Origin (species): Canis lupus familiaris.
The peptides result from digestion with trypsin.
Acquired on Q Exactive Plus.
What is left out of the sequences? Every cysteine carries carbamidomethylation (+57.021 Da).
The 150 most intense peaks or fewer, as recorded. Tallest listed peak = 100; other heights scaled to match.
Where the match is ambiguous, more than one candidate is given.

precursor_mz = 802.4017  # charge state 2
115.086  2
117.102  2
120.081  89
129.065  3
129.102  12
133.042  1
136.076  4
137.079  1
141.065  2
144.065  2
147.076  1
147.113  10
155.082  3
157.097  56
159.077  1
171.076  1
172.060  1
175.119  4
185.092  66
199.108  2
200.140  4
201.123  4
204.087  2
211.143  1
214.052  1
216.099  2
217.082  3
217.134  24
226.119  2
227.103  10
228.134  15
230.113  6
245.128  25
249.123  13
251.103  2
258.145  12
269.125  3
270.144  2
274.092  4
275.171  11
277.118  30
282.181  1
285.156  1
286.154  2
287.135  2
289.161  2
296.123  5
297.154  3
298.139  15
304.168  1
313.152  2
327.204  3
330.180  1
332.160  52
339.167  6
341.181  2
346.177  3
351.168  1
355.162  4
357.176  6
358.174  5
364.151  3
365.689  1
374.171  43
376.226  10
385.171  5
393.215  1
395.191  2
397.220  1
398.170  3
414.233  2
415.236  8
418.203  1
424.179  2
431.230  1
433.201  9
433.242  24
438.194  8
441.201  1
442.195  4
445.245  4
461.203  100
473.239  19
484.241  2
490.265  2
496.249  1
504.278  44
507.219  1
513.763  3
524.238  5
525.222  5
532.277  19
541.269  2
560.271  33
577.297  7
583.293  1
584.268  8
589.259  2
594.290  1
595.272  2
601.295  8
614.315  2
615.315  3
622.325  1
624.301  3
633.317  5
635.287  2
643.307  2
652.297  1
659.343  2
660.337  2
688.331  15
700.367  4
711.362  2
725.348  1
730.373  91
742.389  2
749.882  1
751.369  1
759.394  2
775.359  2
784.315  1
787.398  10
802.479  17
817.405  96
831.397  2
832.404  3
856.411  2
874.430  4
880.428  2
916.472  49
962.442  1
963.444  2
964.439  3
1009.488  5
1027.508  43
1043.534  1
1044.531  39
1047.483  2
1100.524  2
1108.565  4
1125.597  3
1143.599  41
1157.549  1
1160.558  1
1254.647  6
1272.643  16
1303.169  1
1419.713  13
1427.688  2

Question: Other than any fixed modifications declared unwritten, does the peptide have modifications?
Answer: No.

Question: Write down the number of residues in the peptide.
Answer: The peptide has 15 residues.

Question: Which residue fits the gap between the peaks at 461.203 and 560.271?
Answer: The gap is 99.068, which matches valine (V), residue mass 99.068.

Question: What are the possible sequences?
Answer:
1. SPFEVQVSPEAGTQK | near certain, 99%

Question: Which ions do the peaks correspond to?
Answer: y1 +K = 147.113, y2 +Q = 275.171, y4 +GT = 433.242, y5 +A = 504.278, y6 +E = 633.317, y7 +P = 730.373, y7++ = 365.689, y8 +S = 817.405, y9 +V = 916.472, y10 +Q = 1044.531, y11 +V = 1143.599, y12 +E = 1272.643, y13 +F = 1419.713, b2 +SP = 185.092, b3 +F = 332.160, b4 +E = 461.203, b5 +V = 560.271, b6 +Q = 688.331, b7 +V = 787.398, b8 +S = 874.430, b10 +PE = 1100.524, y1-H2O = 129.102, y2-NH3 = 258.145, y6-H2O = 615.315, y7-NH3++ = 357.176, y10-NH3 = 1027.508, y10-H2O++ = 513.763, y11-H2O = 1125.597, y14-H2O++ = 749.882, b8-H2O = 856.411, a2 = 157.097, a3 = 304.168, a5 = 532.277, a6 = 660.337, int AG = 129.065, int GT-H2O = 141.065, int GT = 159.077, int PE-CO = 199.108, int VQ-CO = 200.140, int PF-CO = 217.134, int PE = 227.103, int VQ = 228.134, int TQ = 230.113, int PF = 245.128, int FE-CO = 249.123, int GTQ-H2O = 269.125, int FE = 277.118, int GTQ = 287.135, int PEA = 298.139, int VQV = 327.204, int PEAG = 355.162, int AGTQ = 358.174, int PFE = 374.171, int SPEA = 385.171, int VQVS = 414.233, int PFEV = 473.239, int PEAGTQ = 584.268, int PFEVQ = 601.295, int PFEVQV = 700.367, F immonium = 120.081

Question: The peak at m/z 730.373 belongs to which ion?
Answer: The ion y7 gives the peak at m/z 730.373; it corresponds to the last 7 residues (PEAGTQK), charge 1+.

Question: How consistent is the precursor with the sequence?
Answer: The calculated m/z equals 802.4018; accordingly, the error equals -0.1 ppm.

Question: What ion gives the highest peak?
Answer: That peak, m/z 461.203, is b4: the first 4 residues (SPFE), charge 1+.